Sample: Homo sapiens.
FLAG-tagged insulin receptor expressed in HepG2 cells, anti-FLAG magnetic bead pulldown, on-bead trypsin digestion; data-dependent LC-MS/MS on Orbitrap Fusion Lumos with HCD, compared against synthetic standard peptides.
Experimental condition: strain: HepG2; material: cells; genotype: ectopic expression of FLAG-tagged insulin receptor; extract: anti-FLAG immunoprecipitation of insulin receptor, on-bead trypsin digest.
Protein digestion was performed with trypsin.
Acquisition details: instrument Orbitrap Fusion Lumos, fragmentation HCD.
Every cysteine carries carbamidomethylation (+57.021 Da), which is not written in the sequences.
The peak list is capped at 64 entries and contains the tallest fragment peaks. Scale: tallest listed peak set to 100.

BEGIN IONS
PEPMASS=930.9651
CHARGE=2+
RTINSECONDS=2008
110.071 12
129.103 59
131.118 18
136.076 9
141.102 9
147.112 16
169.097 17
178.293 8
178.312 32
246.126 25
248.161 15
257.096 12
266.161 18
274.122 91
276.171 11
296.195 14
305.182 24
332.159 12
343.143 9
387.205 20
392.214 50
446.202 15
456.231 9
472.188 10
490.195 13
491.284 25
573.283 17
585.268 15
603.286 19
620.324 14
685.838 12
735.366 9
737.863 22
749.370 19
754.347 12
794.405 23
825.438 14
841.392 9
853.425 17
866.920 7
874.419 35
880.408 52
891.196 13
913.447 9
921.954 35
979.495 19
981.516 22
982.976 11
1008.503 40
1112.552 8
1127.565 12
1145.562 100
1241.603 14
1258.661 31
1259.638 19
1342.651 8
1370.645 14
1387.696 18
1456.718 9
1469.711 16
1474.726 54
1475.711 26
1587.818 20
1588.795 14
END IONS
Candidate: LCLSEIHKMEEVSGTK (prob. 99%)
Chemical formula: C78H133N21O27S2
Precursor error: +1.9 ppm
Bonds covered: 15 of 15
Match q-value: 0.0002
Organism: Homo sapiens
Identified fragments: 1145.562 y10, 274.122 b2, 129.103 y1-H2O, 1474.726 y13, 880.408 y8, 392.214 y4, 1008.503 y9, 921.954 precursor-H2O(2+), 874.419 y15(2+), 1258.661 y11, 491.284 y5, 246.126 a2, 305.182 y3, 794.405 y14(2+), 981.516 b8, 737.863 y13(2+), 1587.818 y14, 387.205 b3, 749.370 y7, 603.286 b5, 1387.696 y12, 266.161 internal HK, 853.425 b7, 573.283 y10(2+), 147.112 y1, 1469.711 b12, 585.268 b5-H2O, 248.161 y2, 1241.603 b10, 620.324 y6, 1370.645 b11, 490.195 internal CLSE, 1127.565 y10-H2O, 110.071 imm H, 735.366 b12(2+), 456.231 b4-H2O, 1456.718 y13-H2O, 1342.651 a11, 1112.552 b9